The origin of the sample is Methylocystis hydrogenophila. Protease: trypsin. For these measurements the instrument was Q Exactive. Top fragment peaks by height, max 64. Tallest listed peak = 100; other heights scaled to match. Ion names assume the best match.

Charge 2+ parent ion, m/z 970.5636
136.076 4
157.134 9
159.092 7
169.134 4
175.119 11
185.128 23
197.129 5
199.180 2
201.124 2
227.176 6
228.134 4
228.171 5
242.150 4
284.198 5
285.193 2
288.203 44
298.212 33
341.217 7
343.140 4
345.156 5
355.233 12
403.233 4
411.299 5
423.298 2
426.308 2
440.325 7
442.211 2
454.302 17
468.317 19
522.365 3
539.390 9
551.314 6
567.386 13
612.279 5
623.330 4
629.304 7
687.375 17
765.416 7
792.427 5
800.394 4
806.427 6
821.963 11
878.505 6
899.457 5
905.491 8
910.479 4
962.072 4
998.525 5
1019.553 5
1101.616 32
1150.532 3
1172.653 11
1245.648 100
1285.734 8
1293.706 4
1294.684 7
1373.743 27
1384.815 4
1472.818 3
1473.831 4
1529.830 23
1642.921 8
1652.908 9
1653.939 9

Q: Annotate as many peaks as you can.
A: a2 (157.134) | y1 (175.119) | b2 (185.128) | int(LL-CO) (199.180) | int(LL) (227.176) | int(NI) (228.134) | int(VK) (228.171) | int(LLG) (284.198) | int(GVK) (285.193) | y2 (288.203) | b3 (298.212) | y3 (403.233) | b4 (411.299) | a5 (440.325) | b5 (468.317) | a6 (539.390) | b6 (567.386) | y10^2+ (623.330) | y11^2+ (687.375) | y13^2+ (765.416) | y6 (792.427) | y14^2+ (821.963) | y15^2+ (878.505) | y8 (1019.553) | y10 (1245.648) | y11 (1373.743) | y12 (1472.818) | y12 isotope (1473.831) | y13 (1529.830) | y14 (1642.921) | b15 (1652.908)

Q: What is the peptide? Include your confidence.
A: {"ALLLGVKPENIFIEDLR": "near certain"}

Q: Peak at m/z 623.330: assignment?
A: Peak m/z 623.330 -> y10^2+: the last 10 residues (PENIFIEDLR), charge 2+.

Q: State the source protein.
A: Argininosuccinate synthase (argG, A0A9W6GXA2, Methylocystis echinoides), residues 56 to 72 (shared; other genes: 1).